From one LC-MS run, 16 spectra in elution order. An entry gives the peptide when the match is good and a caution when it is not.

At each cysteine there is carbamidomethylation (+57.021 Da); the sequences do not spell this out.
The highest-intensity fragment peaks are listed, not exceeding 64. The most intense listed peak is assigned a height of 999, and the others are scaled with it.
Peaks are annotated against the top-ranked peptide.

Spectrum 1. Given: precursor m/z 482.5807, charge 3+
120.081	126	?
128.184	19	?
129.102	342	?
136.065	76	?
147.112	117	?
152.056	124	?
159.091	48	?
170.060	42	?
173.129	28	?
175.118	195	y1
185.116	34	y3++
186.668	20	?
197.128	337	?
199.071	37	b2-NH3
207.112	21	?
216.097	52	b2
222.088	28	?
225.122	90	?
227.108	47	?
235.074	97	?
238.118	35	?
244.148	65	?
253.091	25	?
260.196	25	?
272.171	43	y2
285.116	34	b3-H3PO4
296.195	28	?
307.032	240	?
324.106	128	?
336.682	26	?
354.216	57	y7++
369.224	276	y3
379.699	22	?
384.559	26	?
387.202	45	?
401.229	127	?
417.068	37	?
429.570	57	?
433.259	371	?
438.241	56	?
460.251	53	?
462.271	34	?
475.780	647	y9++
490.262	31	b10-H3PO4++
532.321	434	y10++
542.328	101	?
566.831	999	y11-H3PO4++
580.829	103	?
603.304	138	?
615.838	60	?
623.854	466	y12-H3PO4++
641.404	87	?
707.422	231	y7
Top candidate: TNS(ph)LSRPGALPPR, probability 0.99
Modifications: phosphorylation on S3
Observed mass: 1444.720 Da

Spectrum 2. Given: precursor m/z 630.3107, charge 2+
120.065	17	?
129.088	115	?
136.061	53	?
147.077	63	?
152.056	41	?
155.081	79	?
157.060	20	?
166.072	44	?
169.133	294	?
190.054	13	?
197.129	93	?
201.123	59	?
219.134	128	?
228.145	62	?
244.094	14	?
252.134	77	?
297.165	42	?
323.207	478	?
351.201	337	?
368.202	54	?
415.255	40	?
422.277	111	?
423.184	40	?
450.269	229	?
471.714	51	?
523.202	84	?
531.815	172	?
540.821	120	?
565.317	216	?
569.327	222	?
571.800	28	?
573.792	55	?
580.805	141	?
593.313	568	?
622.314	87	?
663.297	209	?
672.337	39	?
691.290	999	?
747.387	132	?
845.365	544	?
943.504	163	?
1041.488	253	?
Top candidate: no confident match
Observed mass: 1258.607 Da

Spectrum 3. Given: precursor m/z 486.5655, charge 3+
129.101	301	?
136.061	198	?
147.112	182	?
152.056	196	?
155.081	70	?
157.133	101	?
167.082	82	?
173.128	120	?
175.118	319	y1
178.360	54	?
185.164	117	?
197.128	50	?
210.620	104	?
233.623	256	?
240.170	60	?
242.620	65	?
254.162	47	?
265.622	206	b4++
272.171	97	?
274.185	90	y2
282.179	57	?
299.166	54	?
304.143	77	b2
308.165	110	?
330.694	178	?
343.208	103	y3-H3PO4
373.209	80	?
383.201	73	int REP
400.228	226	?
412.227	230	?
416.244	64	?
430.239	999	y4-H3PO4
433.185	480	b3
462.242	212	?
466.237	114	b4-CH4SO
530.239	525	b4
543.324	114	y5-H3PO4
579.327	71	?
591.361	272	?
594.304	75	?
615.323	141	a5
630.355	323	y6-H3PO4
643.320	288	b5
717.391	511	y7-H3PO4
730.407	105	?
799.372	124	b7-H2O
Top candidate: M(ox)REPLSSISS(ph)VR, probability 0.90 / M(ox)REPLSSIS(ph)SVR, probability 0.10
Modifications: oxidation on M1 and phosphorylation on S10
Observed mass: 1456.675 Da

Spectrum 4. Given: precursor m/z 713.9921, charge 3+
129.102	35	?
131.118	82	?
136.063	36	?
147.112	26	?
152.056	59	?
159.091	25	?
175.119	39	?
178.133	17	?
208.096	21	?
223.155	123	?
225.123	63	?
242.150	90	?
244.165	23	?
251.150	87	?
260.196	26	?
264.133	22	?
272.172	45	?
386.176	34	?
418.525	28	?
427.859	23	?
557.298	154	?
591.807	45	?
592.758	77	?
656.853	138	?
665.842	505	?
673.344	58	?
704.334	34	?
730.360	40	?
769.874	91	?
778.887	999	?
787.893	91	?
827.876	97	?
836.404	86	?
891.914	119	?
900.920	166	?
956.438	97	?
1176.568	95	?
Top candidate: unknown
Observed mass: 2138.954 Da

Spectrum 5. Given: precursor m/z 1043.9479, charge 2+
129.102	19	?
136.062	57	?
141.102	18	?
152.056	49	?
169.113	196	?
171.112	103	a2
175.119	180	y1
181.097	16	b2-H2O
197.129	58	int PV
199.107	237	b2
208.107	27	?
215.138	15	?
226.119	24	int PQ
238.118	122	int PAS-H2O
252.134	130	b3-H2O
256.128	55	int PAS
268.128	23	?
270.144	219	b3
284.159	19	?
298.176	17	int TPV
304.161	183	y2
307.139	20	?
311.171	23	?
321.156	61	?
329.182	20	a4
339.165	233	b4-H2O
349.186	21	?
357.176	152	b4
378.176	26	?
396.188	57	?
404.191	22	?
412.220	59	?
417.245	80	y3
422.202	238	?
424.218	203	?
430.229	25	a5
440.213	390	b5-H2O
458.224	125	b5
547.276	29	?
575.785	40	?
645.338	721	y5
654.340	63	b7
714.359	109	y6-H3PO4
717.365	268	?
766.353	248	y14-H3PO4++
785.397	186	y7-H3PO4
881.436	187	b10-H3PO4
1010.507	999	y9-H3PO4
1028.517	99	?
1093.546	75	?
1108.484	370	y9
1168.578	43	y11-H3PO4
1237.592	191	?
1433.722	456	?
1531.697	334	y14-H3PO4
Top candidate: TPASTPVS(ph)GTPQAS(ph)PMIER, probability 0.99
Modifications: phosphorylation on S8 and phosphorylation on S14
Observed mass: 2085.881 Da

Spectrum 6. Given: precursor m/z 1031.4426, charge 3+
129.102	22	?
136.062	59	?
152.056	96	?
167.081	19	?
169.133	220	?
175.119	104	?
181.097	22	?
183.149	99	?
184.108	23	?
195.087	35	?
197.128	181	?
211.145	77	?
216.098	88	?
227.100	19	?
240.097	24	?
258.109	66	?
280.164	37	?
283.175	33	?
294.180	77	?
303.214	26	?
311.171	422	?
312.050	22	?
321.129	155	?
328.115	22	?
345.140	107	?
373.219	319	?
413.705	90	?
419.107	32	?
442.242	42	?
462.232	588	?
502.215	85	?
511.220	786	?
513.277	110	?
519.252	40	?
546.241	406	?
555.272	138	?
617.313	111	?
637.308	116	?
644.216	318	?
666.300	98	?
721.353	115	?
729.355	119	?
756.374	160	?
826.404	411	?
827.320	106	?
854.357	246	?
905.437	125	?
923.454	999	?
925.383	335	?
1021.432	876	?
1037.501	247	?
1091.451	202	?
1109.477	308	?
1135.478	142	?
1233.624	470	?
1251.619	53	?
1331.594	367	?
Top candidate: no peptide assigned
Observed mass: 3091.306 Da

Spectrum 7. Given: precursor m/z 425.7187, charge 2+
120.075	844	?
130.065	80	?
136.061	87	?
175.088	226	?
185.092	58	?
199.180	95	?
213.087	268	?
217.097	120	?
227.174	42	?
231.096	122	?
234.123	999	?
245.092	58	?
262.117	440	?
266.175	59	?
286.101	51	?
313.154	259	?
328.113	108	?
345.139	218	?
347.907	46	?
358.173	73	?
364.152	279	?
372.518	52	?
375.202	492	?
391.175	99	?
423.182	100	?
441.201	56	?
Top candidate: unassigned
Observed mass: 849.423 Da

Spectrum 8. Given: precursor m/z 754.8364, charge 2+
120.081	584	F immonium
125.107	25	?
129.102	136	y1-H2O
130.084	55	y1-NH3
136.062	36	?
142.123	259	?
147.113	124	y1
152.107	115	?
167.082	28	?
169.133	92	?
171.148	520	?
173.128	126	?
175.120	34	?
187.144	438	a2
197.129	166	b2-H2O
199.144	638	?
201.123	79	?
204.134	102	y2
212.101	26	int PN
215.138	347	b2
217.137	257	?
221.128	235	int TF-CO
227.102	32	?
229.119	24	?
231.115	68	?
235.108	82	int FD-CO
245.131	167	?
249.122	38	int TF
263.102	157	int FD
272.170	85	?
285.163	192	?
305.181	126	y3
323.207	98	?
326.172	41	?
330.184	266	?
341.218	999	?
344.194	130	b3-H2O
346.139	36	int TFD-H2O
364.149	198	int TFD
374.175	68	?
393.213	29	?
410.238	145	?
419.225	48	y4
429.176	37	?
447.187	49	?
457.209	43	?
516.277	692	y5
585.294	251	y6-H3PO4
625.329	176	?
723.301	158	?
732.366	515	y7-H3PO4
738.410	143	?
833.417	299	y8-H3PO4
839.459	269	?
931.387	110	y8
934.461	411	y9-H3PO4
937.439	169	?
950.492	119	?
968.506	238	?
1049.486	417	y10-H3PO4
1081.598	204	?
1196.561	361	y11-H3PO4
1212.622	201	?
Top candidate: LTFDTTFS(ph)PNTGK, probability 0.99
Modifications: phosphorylation on S8
Observed mass: 1507.658 Da

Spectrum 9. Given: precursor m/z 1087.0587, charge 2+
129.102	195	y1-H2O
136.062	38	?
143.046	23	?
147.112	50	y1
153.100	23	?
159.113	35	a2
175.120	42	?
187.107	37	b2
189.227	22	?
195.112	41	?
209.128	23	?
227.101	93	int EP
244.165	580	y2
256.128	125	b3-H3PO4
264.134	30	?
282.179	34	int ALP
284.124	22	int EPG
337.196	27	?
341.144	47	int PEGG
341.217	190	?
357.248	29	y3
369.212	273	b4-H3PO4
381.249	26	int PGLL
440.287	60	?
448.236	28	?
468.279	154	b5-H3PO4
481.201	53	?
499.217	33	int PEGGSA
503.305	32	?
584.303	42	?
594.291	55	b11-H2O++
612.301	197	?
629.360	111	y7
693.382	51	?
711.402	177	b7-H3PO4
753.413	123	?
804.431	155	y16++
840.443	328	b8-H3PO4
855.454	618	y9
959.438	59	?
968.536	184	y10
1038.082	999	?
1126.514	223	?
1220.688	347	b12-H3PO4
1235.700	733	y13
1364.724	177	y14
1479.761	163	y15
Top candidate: SVS(ph)LVKDEPGLLPEGGSALPK, probability 0.75 / S(ph)VSLVKDEPGLLPEGGSALPK, probability 0.20
Observed mass: 2172.103 Da

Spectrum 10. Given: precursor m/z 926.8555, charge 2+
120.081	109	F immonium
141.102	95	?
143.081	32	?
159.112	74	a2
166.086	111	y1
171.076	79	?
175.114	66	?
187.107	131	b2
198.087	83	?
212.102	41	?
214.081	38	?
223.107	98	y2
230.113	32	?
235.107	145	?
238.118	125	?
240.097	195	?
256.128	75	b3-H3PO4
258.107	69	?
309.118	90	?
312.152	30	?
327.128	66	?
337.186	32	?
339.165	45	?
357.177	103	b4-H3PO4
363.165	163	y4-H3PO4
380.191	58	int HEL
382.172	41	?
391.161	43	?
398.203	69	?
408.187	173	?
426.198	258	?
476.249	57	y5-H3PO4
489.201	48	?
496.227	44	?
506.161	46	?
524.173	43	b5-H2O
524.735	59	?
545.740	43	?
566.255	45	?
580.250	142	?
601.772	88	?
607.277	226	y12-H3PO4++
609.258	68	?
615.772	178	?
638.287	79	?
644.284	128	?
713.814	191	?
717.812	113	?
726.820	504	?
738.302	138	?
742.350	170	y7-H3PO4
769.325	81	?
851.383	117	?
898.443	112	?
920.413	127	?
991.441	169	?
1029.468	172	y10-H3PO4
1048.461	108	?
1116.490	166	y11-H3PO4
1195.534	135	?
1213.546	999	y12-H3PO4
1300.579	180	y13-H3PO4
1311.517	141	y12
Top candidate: VSS(ph)TSPSTGEHELS(ph)AGF, probability 0.85 / VS(ph)STSPSTGEHELS(ph)AGF, probability 0.10
Modifications: phosphorylation on S3 and phosphorylation on S14
Observed mass: 1851.696 Da

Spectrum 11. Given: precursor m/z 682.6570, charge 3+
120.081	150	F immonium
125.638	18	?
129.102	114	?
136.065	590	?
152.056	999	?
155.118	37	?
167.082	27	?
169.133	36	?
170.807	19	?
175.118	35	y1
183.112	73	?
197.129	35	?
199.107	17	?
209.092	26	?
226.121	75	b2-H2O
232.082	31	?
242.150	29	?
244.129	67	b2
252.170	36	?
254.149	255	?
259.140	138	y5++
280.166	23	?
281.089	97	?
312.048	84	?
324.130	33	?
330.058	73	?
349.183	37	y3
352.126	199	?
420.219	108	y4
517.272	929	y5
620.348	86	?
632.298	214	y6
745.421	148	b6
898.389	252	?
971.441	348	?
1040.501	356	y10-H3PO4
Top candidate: DKLLQFYPS(ph)LEDPASSR, probability 0.95
Modifications: phosphorylation on S9
Observed mass: 2044.949 Da

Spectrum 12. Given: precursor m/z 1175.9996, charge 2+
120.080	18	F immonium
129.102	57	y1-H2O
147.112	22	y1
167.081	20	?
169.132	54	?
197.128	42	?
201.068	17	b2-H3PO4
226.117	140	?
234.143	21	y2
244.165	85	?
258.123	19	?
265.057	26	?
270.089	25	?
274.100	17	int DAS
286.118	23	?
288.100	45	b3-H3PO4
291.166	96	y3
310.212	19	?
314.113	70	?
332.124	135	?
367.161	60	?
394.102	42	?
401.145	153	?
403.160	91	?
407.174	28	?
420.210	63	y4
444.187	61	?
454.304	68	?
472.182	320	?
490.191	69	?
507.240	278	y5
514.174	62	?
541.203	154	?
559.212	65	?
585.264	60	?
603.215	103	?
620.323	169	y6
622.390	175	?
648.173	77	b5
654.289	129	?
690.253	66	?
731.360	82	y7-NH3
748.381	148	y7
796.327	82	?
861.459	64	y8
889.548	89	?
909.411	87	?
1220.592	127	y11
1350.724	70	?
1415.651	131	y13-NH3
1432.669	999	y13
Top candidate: MS(ph)SFDASLPDMNNLQISEGSK, probability 0.60 / MSS(ph)FDASLPDMNNLQISEGSK, probability 0.35
Observed mass: 2349.985 Da

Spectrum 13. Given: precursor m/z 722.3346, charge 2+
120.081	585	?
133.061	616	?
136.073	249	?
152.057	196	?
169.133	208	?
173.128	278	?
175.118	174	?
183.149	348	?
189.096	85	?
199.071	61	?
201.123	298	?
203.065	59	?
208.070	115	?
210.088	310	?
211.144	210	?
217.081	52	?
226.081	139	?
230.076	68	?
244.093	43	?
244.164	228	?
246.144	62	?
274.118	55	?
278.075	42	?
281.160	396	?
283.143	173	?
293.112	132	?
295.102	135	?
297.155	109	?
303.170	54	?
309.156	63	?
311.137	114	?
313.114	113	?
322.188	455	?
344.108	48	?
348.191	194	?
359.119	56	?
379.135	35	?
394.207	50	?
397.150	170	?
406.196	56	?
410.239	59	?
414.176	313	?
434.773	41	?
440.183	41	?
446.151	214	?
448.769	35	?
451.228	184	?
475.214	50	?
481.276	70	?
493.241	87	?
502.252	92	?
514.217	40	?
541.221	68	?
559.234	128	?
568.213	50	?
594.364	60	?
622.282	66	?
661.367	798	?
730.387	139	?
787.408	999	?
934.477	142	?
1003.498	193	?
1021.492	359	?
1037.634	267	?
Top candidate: not identified
Observed mass: 1442.655 Da

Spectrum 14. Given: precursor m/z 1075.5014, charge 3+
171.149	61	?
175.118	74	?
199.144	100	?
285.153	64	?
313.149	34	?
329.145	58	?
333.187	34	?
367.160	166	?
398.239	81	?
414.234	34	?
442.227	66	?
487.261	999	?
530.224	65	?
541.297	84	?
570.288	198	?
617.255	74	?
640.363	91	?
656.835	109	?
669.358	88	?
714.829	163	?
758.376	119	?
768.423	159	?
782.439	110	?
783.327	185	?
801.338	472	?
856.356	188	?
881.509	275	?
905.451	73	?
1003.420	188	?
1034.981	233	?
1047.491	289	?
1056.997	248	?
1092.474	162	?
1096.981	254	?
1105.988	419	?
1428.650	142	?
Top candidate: no reliable match
Observed mass: 3223.482 Da

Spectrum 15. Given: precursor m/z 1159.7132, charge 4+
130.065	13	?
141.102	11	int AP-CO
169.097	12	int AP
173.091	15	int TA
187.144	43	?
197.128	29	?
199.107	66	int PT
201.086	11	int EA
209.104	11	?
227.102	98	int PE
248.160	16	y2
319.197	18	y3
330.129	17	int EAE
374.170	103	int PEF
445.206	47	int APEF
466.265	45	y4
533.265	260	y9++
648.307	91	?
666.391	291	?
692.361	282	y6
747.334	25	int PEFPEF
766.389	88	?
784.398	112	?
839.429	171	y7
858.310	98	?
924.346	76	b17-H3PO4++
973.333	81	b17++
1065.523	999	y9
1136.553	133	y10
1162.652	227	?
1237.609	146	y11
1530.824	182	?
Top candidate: DDPPTHS(ph)QPDSDDEAEEIQWS(ph)DDENTATLTAPEFPEFATK, probability 0.15 / DDPPTHS(ph)QPDSDDEAEEIQWSDDENT(ph)ATLTAPEFPEFATK, probability 0.10 / DDPPTHSQPDS(ph)DDEAEEIQWS(ph)DDENTATLTAPEFPEFATK, probability 0.10 / DDPPT(ph)HSQPDSDDEAEEIQWS(ph)DDENTATLTAPEFPEFATK, probability 0.05
Observed mass: 4634.824 Da

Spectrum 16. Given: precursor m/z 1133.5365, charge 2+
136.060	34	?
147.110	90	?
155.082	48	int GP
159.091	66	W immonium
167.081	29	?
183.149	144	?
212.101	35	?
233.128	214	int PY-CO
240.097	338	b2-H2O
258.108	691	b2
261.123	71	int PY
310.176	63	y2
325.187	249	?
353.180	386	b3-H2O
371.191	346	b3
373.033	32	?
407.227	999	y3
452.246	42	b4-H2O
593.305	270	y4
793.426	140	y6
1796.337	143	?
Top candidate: EQIVGPLES(ph)PVEDSLWPYK, probability 0.90
Modifications: phosphorylation on S9
Observed mass: 2265.058 Da

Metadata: Organism(s): Homo sapiens. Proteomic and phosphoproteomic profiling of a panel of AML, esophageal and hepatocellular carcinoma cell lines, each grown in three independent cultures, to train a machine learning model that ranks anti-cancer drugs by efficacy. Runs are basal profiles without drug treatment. Digestion: trypsin. These spectra were measured on Q Exactive Plus.